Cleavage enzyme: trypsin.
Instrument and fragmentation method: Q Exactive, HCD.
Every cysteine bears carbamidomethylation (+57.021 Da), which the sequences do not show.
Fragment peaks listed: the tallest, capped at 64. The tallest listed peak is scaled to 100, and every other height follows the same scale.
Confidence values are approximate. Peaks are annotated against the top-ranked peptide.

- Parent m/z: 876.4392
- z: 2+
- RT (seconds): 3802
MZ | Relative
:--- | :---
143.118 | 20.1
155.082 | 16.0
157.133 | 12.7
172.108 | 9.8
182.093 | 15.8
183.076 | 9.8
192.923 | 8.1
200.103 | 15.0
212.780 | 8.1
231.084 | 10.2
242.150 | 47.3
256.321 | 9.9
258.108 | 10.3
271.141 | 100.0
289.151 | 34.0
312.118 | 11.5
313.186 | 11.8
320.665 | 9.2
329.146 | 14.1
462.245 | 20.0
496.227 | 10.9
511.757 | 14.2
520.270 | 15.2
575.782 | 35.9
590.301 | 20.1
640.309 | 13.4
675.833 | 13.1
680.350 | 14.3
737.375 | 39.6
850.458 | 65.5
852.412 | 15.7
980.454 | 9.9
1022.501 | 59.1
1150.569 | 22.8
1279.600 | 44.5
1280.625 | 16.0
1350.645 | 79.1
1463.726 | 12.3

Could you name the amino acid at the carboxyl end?
That is alanine (A).

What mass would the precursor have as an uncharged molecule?
The expression (m/z − 1.00728) × 2 evaluates to 1750.864 Da.

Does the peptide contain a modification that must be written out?
Negative.

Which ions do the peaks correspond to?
{"a(2)+": 143.12, "int GP": 155.08, "int QA-CO": 172.11, "int QA": 200.10, "int IQ": 242.15, "int QE": 258.11, "y(3)-H2O+": 271.14, "y(3)+": 289.15, "int AIQ": 313.19, "int QEA": 329.15, "b(5)+": 462.25, "b(10)++": 511.76, "b(11)++": 575.78, "b(6)+": 590.30, "b(12)++": 640.31, "b(13)++": 675.83, "int PHQFLG": 680.35, "b(7)+": 737.38, "b(8)+": 850.46, "b(10)+": 1022.50, "b(11)+": 1150.57, "b(12)+": 1279.60, "b(13)+": 1350.65, "b(14)+": 1463.73}

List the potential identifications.
AVGPHQFLGDQEAIQAA (confident, 99%)

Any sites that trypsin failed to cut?
The peptide contains none.

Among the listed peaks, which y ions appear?
y3.

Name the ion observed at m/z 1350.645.
Ion b(13)+ is the peak at m/z 1350.645: the first 13 residues (AVGPHQFLGDQEA), charge 1+.

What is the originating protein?
Bisphosphoglycerate mutase (BPGM, P07738), residues 228 to 244.